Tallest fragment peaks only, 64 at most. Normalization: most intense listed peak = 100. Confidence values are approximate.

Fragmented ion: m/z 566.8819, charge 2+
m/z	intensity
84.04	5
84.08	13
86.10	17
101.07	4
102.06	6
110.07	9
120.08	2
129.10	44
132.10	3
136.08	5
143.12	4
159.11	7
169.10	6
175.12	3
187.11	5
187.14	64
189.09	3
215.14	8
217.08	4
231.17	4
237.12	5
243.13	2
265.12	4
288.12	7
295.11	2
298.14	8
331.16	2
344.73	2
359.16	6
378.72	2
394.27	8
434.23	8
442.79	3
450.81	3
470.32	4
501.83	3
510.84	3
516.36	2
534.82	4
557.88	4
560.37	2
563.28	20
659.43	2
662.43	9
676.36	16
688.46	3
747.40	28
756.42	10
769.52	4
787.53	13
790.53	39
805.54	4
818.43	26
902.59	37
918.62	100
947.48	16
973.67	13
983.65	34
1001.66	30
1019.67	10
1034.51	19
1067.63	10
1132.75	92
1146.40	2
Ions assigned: 84.08 immonium K-NH3, 86.10 immonium L/I, 120.08 immonium F, 132.10 y1, 187.14 a2, 215.14 b2, 231.17 y2, 442.79 b7-H2O²⁺, 516.36 y8²⁺, 557.88 precursor-H2O²⁺, 560.37 internal-KKRF, 662.43 y5, 790.53 y6, 902.59 b7, 918.62 y7, 973.67 a8, 983.65 b8-H2O, 1001.66 b8, 1132.75 precursor
Proposed sequence: TIKKRFKVL (prob. 99%)
Monoisotopic mass: 1131.7492 Da; Matched intensity: 57%; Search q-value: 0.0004; Source protein: H/ACA ribonucleoprotein complex subunit 3 (NOP10, Q9NPE3); Protein positions: 47-55; Organism: Homo sapiens; Neutral mass: 1131.749 Da

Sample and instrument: The material is from Homo sapiens. The peptides under study were measured in the absence of a protease digestion step. MS/MS acquired on Q Exactive HF.